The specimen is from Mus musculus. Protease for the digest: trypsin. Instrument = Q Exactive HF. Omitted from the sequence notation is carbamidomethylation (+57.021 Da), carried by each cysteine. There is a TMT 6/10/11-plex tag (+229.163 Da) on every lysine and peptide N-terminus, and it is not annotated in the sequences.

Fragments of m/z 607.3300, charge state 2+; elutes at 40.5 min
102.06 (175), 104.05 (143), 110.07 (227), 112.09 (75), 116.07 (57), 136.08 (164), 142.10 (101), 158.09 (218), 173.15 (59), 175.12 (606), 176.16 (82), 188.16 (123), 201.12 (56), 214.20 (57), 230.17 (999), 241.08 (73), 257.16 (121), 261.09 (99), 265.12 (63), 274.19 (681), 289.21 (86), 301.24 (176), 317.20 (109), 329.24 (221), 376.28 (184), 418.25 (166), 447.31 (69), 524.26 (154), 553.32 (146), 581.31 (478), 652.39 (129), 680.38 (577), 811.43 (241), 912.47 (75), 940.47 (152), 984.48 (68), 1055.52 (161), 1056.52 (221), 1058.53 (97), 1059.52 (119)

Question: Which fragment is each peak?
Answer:
102.06: Imm-E
104.05: Imm-M
112.09: Imm-R-NH3
136.08: Imm-Y
158.09: y1-NH3
175.12: y1
230.17: tag ion
257.16: y2-NH3
261.09: internal ME
265.12: internal TY
274.19: y2
289.21: a1
317.20: b1
418.25: b2
553.32: a3
581.31: b3
652.39: a4
680.38: b4
811.43: b5
912.47: a6
940.47: b6

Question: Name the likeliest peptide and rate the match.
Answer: STYVMEVR 99%

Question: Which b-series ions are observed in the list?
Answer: b1, b2, b3, b4, b5 and b6.

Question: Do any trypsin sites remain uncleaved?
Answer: No.

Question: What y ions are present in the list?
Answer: y1 and y2.

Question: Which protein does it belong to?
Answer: Kinectin (Ktn1, Q61595), residues 1197 to 1204 (shared; other genes: 1).